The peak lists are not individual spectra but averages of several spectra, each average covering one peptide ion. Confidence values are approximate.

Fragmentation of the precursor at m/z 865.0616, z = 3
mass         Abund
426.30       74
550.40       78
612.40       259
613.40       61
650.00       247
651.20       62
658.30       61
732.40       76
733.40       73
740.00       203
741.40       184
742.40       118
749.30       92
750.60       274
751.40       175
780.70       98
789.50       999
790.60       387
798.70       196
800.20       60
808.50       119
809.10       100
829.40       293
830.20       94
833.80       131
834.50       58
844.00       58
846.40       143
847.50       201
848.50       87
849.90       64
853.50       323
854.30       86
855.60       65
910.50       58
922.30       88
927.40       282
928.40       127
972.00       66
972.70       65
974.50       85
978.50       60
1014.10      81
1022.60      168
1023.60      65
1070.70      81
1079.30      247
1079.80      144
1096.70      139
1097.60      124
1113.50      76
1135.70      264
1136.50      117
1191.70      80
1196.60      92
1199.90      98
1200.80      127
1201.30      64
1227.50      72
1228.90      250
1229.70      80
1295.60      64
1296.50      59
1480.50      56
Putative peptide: HGEIITVLDDSDANWWEGENHR
Probability correct: 0.99
Other possibilities: nothing close
PTMs: none
Elemental formula: C112H161N33O39
Taxon: Rattus norvegicus
Identified fragments:
426.30: y3
550.40: b5
612.40: y5
613.40: y5 iso1
650.00: y10^2+
741.40: y6
750.60: b7
808.50: y13^2+
833.80: b15^2+
910.50: y7-NH3
922.30: y15^2+
927.40: y7
928.40: y7 iso1
972.00: y16^2+
978.50: b9
1022.60: y17^2+
1079.30: y18^2+
1113.50: y8
1135.70: y19^2+
1201.30: b21-H2O^2+
1227.50: y9
1228.90: y21^2+
1295.60: b12
1296.50: b12 iso1

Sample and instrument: Taxonomy: Rattus norvegicus. Peptide fragmentation: CID. Fragment masses are of low resolution, good to about 0.5 m/z.